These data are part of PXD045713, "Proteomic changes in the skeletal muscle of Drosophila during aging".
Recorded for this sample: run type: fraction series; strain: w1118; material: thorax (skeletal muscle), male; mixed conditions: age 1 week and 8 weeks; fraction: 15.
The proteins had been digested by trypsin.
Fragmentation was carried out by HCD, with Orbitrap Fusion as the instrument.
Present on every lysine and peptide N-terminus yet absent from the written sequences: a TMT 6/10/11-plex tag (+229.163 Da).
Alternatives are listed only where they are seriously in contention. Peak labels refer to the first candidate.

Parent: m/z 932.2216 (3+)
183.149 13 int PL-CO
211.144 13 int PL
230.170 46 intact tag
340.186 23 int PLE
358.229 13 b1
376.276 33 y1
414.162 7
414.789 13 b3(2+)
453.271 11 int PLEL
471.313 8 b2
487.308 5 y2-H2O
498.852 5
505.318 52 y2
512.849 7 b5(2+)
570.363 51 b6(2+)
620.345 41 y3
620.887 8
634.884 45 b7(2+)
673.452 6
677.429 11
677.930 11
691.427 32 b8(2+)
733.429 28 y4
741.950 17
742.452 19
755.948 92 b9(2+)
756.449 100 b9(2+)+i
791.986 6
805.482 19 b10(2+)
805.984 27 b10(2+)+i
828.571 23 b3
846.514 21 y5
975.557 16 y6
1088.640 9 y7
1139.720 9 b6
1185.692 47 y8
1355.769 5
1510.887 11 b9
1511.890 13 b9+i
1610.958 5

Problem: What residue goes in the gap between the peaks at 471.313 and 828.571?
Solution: Gap of 357.258 observed, consistent with residue mass 357.258 for lysine (K) with a TMT 6/10/11-plex tag.

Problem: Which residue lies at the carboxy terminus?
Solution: Lysine, symbol K.

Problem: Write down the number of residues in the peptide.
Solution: It contains 18 residues.

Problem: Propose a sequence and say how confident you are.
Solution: QLKPVDELEVPLELIDEK, near certain

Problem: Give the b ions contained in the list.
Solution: b1, b2, b3, b5, b6, b7, b8, b9 and b10.